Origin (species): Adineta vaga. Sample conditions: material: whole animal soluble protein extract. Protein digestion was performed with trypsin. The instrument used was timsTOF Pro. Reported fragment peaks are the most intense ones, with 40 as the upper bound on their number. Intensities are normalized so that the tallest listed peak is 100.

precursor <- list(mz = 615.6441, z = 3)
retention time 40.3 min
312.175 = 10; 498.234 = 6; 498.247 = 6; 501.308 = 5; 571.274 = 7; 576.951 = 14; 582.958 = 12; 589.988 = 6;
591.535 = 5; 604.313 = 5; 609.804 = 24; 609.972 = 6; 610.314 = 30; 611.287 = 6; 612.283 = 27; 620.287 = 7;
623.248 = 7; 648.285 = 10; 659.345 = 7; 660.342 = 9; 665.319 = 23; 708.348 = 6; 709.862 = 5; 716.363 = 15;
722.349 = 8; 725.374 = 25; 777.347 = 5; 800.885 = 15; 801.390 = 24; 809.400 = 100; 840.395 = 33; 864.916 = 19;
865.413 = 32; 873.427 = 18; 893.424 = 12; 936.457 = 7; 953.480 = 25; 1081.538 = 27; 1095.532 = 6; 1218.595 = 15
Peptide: VQWNVHQLDLNEGHR
Confidence in the match: 99%
Other contenders: nothing close
Modifications: none | Molecular formula: C80H121N27O24 | Precursor error: +1.5 ppm | Explained intensity: 70% | Residues the ladder does not order: E12-G13, H14-R15
Annotated peaks:
312.175 = 10 y2; 498.234 = 6 none; 498.247 = 6 y4; 501.308 = 5 none; 571.274 = 7 none; 576.951 = 14 none; 582.958 = 12 none; 589.988 = 6 none;
591.535 = 5 none; 604.313 = 5 none; 609.804 = 24 y10++; 609.972 = 6 p-NH3+++; 610.314 = 30 none; 611.287 = 6 none; 612.283 = 27 y5; 620.287 = 7 none;
623.248 = 7 none; 648.285 = 10 none; 659.345 = 7 y11++; 660.342 = 9 none; 665.319 = 23 none; 708.348 = 6 y6-NH3; 709.862 = 5 none; 716.363 = 15 y12++;
722.349 = 8 none; 725.374 = 25 y6; 777.347 = 5 none; 800.885 = 15 y13-NH3++; 801.390 = 24 y13-NH3++ isotope; 809.400 = 100 y13++; 840.395 = 33 y7; 864.916 = 19 y14-NH3++;
865.413 = 32 y14-NH3++ isotope; 873.427 = 18 y14++; 893.424 = 12 none; 936.457 = 7 y8-NH3; 953.480 = 25 y8; 1081.538 = 27 y9; 1095.532 = 6 none; 1218.595 = 15 y10